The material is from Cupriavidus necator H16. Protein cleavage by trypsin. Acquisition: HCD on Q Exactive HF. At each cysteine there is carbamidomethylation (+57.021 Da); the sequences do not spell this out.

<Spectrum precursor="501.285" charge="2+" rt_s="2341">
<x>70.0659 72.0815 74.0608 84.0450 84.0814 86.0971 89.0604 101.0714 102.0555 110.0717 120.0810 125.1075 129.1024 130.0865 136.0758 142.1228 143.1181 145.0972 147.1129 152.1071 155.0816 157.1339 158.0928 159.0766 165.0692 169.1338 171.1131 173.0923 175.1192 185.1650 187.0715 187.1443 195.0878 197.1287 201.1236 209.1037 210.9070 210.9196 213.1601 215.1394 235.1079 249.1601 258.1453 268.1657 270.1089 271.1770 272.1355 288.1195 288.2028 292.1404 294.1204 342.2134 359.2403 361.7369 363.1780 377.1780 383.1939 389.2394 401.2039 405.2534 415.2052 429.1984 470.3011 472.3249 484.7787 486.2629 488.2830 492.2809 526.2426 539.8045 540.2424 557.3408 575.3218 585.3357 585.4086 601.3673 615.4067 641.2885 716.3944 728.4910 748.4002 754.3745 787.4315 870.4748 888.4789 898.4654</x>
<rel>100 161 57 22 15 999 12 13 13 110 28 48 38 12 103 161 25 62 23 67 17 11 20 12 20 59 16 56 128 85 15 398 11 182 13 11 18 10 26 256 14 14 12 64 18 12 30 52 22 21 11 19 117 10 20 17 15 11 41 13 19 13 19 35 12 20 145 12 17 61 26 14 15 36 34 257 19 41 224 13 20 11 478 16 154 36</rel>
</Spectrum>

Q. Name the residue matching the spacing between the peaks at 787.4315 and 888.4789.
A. gap=101.0474; residue=threonine (T); residue mass=101.0477

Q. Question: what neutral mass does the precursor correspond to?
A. Using (m/z − 1.00728) × 2, the mass is 1000.555 Da.

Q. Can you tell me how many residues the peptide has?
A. It contains 9 residues.

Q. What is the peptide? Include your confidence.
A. LTADLEALR [high]

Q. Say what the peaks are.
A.
* 74.0608 = Imm-T
* 84.0450 = Imm-E-H2O
* 86.0971 = Imm-L/I
* 102.0555 = Imm-E
* 145.0972 = int. TA-CO
* 155.0816 = int. TA-H2O
* 158.0928 = y_1-NH3
* 159.0766 = int. AD-CO
* 173.0923 = int. TA
* 175.1192 = y_1
* 187.0715 = int. AD
* 187.1443 = a_2
* 197.1287 = b_2-H2O
* 215.1394 = b_2
* 268.1657 = b_3-H2O
* 270.1089 = int. TAD-H2O
* 271.1770 = y_2-NH3
* 288.1195 = int. TAD
* 288.2028 = y_2
* 342.2134 = y_3-NH3
* 359.2403 = y_3
* 383.1939 = b_4-H2O
* 401.2039 = b_4
* 429.1984 = int. ADLE
* 488.2830 = y_4
* 492.2809 = precursor-H2O++
* 601.3673 = y_5
* 716.3944 = y_6
* 787.4315 = y_7
* 870.4748 = y_8-H2O
* 888.4789 = y_8

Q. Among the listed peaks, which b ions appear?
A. b2 and b4.

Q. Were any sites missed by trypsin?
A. None were missed.